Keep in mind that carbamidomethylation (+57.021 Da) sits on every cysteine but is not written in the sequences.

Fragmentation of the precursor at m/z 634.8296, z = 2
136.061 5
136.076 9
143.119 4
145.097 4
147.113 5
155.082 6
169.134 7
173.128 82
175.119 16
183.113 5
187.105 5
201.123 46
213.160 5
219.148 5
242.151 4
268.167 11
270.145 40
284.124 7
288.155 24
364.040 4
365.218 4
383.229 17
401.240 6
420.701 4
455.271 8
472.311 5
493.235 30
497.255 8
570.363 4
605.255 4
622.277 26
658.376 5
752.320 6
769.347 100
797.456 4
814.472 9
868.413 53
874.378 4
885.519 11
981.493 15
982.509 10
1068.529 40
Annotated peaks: {"175.119": "y1", "493.235": "y5", "622.277": "y6", "769.347": "y7", "868.413": "y8", "981.493": "y9", "1068.529": "y10", "201.123": "b2", "288.155": "b3", "401.240": "b4", "605.255": "y6-NH3", "752.320": "y7-NH3", "183.113": "b2-H2O", "270.145": "b3-H2O", "383.229": "b4-H2O", "173.128": "a2", "213.160": "int(LV)"}
Peptide call: SLSLVFEGSSSR, high
Mods: none
Calculated mass: 1267.6408 Da
Mass error: +3.0 ppm
Bond coverage: 7 of 11
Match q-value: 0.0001
Protein's organism: Cupriavidus metallidurans
Precursor neutral mass: 1267.645 Da
Order not fixed by the main ion series: S1-L2, G8-S11

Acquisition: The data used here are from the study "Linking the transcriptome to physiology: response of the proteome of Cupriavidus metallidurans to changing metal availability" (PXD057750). Biological source: Cupriavidus metallidurans CH34. Digestion enzyme: trypsin. Instrument: Orbitrap Exploris 480, HCD.